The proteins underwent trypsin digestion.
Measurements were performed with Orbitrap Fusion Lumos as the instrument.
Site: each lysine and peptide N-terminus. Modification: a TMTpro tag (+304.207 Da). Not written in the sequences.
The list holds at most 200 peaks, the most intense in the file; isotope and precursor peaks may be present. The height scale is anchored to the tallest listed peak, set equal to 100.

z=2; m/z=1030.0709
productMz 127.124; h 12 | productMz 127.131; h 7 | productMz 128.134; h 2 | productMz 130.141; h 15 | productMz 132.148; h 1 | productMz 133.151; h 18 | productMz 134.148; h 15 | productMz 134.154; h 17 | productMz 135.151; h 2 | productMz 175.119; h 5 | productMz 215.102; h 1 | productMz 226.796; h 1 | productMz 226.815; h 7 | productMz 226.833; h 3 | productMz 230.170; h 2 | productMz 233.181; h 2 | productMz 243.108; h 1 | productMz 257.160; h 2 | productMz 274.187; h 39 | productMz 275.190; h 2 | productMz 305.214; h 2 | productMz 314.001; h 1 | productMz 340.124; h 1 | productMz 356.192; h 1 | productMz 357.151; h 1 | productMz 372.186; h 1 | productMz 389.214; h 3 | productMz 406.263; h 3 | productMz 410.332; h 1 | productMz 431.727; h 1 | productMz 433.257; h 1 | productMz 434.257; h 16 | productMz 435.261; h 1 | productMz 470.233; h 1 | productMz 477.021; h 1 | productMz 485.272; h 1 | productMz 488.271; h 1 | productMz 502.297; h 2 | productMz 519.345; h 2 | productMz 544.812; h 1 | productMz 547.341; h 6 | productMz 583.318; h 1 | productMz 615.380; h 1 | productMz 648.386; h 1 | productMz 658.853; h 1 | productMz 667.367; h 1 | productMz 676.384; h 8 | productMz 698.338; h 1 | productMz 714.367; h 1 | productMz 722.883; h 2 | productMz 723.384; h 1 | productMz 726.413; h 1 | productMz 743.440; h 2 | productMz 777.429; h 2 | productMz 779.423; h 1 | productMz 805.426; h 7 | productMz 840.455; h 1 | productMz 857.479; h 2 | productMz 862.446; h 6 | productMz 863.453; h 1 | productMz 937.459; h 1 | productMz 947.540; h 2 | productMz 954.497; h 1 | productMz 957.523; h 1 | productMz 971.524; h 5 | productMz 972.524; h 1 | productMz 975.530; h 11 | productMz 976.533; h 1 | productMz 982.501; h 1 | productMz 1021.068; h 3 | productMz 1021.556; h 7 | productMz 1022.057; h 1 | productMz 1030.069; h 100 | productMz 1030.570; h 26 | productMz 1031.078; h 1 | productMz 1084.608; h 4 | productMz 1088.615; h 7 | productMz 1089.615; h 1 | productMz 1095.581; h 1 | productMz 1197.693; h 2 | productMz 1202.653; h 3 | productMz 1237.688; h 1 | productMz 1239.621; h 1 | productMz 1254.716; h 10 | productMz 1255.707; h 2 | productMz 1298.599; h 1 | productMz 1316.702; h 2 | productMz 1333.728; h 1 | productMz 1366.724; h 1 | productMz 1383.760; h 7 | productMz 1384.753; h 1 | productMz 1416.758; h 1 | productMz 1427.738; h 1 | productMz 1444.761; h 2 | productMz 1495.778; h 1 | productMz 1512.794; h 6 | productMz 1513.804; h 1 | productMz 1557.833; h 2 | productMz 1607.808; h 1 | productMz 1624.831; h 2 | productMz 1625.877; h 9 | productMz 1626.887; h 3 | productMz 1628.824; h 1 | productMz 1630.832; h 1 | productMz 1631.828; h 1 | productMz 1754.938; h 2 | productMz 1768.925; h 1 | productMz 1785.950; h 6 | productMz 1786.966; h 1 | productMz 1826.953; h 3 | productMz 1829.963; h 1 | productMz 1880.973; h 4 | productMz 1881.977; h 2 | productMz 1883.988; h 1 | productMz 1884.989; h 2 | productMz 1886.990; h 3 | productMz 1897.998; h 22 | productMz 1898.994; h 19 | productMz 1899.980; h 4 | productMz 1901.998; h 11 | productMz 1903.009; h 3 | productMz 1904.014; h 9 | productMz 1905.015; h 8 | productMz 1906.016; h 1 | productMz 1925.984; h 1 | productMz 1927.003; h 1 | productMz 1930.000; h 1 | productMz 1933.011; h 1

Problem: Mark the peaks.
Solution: y1 +R (175.119), y2 +V (274.187), y3 +D (389.214), y4 +L (502.297), y5 +I (615.380), y6 +Q (743.440), y7 +N (857.479), y8 +N (971.524), y9 +I (1084.608), y10 +L (1197.693), y11 +G (1254.716), y12 +E (1383.760), y13 +E (1512.794), y14 +I (1625.877), b1 +E (434.257), b2 +I (547.341), b3 +E (676.384), b4 +E (805.426), b5 +G (862.446), b6 +L (975.530), b7 +I (1088.615), b8 +N (1202.653), b9 +N (1316.702), b10 +Q (1444.761), b11 +I (1557.833), b13 +LD (1785.950), y2-NH3 (257.160), y3-NH3 (372.186), y4-NH3 (485.272), y6-NH3 (726.413), y7-NH3 (840.455), y8-NH3 (954.497), y11-NH3 (1237.688), y12-NH3 (1366.724), y13-NH3 (1495.778), b6-H2O (957.523), b10-NH3 (1427.738), b13-NH3 (1768.925), a1 (406.263), a2 (519.345), a3 (648.386), a4 (777.429), a6 (947.540), a10 (1416.758), precursor-H2O++ (1021.068), precursor-NH3++ (1021.556), precursor++ (1030.069), int DV (215.102), int NQ (243.108), int NQI (356.192), int NNQ (357.151), int INNQ (470.233), tag ion (305.214), tag reporter (127.124), tag reporter (127.131), tag reporter (128.134), tag reporter (130.141), tag reporter (132.148), tag reporter (133.151), tag reporter (134.148), tag reporter (134.154), tag reporter (135.151), y2 isotope (275.190), b1 isotope (435.261), b5 isotope (863.453), y8 isotope (972.524), b6 isotope (976.533), precursor-NH3++ isotope (1022.057), precursor++ isotope (1030.570), precursor++ 2nd isotope (1031.078), b7 isotope (1089.615), y12 isotope (1384.753), y13 isotope (1513.804), y14 isotope (1626.887), b13 isotope (1786.966)

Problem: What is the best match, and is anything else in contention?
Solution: EIEEGLINNQILDVR - 0.99

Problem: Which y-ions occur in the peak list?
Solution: y1, y2, y3, y4, y5, y6, y7, y8, y9, y10, y11, y12, y13 and y14.

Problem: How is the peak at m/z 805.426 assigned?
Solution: At m/z 805.426 the ion is b4, which denotes the first 4 residues (EIEE), charge 1+.

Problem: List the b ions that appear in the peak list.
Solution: b1, b2, b3, b4, b5, b6, b7, b8, b9, b10, b11 and b13.